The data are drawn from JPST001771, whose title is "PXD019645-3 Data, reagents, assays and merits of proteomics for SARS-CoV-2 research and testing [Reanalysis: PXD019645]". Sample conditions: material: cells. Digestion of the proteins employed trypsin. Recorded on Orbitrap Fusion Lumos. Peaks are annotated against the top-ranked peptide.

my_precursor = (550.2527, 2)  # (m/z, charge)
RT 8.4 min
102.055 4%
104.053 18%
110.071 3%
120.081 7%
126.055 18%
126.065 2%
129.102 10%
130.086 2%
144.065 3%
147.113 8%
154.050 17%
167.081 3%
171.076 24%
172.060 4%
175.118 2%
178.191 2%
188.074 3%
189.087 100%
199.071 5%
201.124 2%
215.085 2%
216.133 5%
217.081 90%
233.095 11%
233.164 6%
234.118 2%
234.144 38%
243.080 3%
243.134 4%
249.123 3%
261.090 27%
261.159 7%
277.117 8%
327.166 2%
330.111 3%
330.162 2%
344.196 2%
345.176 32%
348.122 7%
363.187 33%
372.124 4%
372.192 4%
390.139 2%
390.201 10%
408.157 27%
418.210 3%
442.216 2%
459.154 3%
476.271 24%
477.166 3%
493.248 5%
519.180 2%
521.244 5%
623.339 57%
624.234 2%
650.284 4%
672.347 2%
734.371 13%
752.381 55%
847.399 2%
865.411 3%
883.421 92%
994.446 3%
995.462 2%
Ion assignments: 147.113 y1 +K, 234.144 y2 +S, 363.187 y3 +E, 476.271 y4 +I, 623.339 y5 +F, 752.381 y6 +E, 883.421 y7 +M, 442.216 y7(2+), 217.081 b2 +SE, 348.122 b3 +M, 477.166 b4 +E, 624.234 b5 +F, 129.102 y1-H2O, 130.086 y1-NH3, 216.133 y2-H2O, 345.176 y3-H2O, 734.371 y6-H2O, 865.411 y7-H2O, 994.446 y8-H2O, 199.071 b2-H2O, 330.111 b3-H2O, 459.154 b4-H2O, 189.087 a2, 233.095 internal-EM-CO, 233.164 internal-FI-CO, 243.080 internal-EM-H2O, 243.134 internal-IE, 249.123 internal-EF-CO, 261.090 internal-EM, 261.159 internal-FI, 277.117 internal-EF, 372.192 internal-EFI-H2O, 390.201 internal-EFI, 408.157 internal-MEF, 521.244 internal-MEFI, 102.055 imm E, 104.053 imm M, 120.081 imm F
Rank 1: SEMEFIESK - tentative; or SEMEFLESK - tentative
Neutral mass: 1098.491 Da